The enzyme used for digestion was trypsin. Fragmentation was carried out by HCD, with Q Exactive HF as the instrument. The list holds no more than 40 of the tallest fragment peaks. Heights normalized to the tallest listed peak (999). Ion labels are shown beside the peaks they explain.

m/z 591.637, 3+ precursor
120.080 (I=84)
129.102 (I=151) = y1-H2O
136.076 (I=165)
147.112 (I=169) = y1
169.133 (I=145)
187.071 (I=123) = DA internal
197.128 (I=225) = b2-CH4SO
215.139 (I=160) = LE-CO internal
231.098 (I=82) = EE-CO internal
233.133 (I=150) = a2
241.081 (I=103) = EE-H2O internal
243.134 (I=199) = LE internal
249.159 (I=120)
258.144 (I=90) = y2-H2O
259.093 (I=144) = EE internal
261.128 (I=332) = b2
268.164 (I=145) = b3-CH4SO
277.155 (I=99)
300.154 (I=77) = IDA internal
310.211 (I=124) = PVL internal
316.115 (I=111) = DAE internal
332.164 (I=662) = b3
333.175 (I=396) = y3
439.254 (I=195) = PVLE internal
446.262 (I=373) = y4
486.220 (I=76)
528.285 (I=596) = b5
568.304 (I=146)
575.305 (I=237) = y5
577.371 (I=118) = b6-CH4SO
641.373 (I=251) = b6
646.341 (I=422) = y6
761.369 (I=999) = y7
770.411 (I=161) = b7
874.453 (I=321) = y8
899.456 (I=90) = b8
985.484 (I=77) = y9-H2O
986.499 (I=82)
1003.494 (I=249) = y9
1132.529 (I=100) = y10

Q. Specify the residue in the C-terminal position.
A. Lysine [K].

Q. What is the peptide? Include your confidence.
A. M[Oxidation]IAPVLEEIDAELGEK
Confidence in the match: 99%

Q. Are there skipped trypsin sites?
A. Missed sites: 0.

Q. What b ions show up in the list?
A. b2, b3, b5, b6, b7 and b8.